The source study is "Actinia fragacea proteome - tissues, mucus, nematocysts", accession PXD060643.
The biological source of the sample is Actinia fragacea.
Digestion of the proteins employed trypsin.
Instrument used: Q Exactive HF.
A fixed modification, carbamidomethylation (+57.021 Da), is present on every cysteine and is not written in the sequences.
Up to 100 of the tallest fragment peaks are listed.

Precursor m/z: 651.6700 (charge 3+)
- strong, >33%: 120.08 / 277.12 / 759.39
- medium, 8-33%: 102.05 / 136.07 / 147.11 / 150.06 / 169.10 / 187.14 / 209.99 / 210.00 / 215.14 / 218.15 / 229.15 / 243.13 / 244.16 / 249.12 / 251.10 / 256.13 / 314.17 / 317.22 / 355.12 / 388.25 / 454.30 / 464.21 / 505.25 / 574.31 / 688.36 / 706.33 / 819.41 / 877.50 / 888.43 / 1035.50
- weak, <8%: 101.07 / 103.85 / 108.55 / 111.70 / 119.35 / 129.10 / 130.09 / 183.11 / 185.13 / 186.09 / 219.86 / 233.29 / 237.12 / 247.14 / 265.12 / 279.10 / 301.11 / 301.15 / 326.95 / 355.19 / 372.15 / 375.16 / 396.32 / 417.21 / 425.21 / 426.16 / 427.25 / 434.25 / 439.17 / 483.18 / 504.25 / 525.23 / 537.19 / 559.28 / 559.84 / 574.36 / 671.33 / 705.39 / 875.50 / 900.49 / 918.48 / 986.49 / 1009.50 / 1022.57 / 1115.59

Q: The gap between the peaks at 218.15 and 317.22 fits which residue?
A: Delta = 99.07; match: valine (V) (residue mass 99.07).

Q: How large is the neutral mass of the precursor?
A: A neutral mass of 1951.988 Da follows from (m/z − 1.00728) × 3.

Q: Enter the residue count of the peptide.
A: The peptide has 18 residues.

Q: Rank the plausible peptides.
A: YTQALELVFEANGEAVAK, probability 99%

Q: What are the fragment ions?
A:
120.08  imm F
759.39  y8
277.12  int FE
1035.50  y10
249.12  int FE-CO
888.43  y9
688.36  y7
574.31  y6
706.33  b6
136.07  imm Y
218.15  y2
388.25  y4
147.11  y1
215.14  int LE-CO
464.21  b4
102.05  imm E
819.41  b7
314.17  int ALE
243.13  int LE
317.22  y3
129.10  y1-H2O
372.15  int EANG
427.25  int ALEL
237.12  a2
101.07  imm Q
671.33  y7-NH3
265.12  b2
918.48  b8
301.15  int TQA
185.13  int AL
247.14  int VF
900.49  b8-H2O
375.16  b3-H2O
130.09  y1-NH3
301.11  int NGE
559.28  b5-H2O
186.09  int AN